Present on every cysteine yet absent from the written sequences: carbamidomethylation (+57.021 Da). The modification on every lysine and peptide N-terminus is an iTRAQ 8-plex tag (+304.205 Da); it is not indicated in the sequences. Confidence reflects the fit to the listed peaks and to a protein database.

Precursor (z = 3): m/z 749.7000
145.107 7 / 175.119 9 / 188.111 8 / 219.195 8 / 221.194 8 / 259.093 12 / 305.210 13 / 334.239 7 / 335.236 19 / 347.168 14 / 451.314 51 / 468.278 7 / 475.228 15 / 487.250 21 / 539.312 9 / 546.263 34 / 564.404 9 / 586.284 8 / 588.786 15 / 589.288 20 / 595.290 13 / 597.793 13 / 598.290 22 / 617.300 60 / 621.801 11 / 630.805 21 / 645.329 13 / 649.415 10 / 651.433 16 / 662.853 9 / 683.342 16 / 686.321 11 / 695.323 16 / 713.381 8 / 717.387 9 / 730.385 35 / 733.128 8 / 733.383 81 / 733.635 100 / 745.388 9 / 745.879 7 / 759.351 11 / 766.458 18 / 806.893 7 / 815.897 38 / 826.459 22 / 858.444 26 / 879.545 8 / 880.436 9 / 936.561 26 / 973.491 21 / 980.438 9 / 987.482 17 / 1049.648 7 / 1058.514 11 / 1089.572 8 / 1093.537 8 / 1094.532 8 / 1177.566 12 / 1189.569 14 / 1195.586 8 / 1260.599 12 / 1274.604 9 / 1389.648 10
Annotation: {"y1": 175.119, "y3": 347.168, "y4": 475.228, "y5": 546.263, "y6": 617.300, "y7": 730.385, "y8": 858.444, "y9": 987.482, "y10": 1058.514, "y12": 1274.604, "b1": 468.278, "b2": 539.312, "b4": 713.381, "b5": 826.459, "b6": 973.491, "b8": 1189.569, "b9": 1260.599, "b10": 1389.648, "y14-17^2": 759.351, "cleaved tag": 305.210}
Sequences that fit:
  YASSLM[+15.9949]TDAEQLAAQGDR 99%
Chemical formula: C86[13C]7H151N26[15N]O35S | Calculated monoisotopic mass: 2246.0792 Da | Cleavages seen: 14 of 17 | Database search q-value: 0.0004 | Organism: Phaeodactylum tricornutum

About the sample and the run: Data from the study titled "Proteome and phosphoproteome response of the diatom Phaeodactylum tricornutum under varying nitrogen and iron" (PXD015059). The material is from Phaeodactylum tricornutum. Sample conditions: material: cells. Protease: trypsin. What were the spectra measured on? LTQ Orbitrap Velos.